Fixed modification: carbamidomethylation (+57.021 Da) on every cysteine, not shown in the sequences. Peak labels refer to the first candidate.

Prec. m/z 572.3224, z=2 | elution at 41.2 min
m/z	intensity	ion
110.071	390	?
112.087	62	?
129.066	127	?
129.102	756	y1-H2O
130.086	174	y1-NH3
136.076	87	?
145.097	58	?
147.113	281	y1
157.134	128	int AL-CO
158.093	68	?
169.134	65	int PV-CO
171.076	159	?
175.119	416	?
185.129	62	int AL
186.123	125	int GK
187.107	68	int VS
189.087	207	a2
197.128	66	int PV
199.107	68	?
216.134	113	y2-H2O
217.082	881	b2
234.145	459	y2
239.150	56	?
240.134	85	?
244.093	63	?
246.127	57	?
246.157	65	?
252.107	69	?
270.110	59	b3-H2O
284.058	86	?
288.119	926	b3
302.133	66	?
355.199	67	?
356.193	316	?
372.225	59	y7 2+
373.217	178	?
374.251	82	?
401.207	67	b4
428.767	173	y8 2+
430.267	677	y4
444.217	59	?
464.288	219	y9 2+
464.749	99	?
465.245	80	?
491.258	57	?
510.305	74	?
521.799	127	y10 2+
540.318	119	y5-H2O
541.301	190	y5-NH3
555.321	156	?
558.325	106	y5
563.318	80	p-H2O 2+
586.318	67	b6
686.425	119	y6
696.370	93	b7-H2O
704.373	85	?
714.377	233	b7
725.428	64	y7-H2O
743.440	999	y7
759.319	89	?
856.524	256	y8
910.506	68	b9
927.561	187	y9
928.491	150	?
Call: TDALGKQPVSK
Confidence: 99%
Mods: none
Precursor mass error: +0.6 ppm
Bond coverage: 9 of 10
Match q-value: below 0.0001
Source protein: ATP synthase mitochondrial F1 complex assembly factor 1 (Atpaf1, Q811I0)
Species: Mus musculus

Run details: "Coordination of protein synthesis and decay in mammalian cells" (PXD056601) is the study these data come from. Sampled organism(s): Mus musculus. Protein cleavage by trypsin. Instrument and fragmentation method: Orbitrap Exploris 480, HCD.